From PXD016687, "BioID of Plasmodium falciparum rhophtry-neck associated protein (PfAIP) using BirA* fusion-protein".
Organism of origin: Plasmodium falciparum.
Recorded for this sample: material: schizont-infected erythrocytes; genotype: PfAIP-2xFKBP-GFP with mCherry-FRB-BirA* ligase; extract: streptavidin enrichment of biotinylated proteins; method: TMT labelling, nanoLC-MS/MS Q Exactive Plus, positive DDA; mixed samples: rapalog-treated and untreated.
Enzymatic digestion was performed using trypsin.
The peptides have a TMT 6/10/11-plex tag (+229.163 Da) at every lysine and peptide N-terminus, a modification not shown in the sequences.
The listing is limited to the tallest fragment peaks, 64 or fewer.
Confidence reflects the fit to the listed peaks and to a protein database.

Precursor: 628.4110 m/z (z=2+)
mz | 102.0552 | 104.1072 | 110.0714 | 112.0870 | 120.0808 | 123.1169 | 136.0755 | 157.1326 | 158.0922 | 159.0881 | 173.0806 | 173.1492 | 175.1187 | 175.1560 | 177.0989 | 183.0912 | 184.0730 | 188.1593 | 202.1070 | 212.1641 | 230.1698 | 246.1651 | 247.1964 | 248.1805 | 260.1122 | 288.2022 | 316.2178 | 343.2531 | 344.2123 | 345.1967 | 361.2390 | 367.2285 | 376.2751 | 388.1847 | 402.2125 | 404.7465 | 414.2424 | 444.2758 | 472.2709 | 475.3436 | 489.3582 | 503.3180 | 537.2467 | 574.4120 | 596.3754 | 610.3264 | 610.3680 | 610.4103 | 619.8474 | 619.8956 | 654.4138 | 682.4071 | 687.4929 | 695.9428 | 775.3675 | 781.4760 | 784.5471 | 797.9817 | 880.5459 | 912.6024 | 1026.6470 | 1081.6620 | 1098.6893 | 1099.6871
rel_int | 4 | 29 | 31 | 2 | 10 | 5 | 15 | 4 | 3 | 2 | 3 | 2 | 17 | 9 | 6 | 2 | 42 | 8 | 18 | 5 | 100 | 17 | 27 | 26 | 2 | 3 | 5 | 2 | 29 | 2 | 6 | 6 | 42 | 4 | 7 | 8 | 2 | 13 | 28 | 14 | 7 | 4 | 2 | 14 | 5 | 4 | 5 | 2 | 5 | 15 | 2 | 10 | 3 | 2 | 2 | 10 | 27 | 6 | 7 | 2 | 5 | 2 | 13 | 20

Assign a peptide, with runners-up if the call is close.
NQPIVVK
Estimated probability: 0.99
Could also be: none

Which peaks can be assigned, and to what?
m/z 230.1698: tag ion
m/z 316.2178: a1
m/z 344.2123: b1
m/z 376.2751: y1
m/z 444.2758: a2
m/z 472.2709: b2
m/z 475.3436: y2
m/z 574.4120: y3
m/z 619.8956: parent-17^2
m/z 654.4138: a4
m/z 682.4071: b4
m/z 687.4929: y4
m/z 781.4760: b5
m/z 784.5471: y5
m/z 880.5459: b6
m/z 912.6024: y6

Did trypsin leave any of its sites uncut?
No site was missed.

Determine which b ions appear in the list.
b1, b2, b4, b5 and b6.

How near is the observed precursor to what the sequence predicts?
The computed m/z is 628.4106; the error is therefore +0.7 ppm.

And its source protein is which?
60S ribosomal protein L27a, putative (PF3D7_0618300, C6KT23), residues 119 to 125.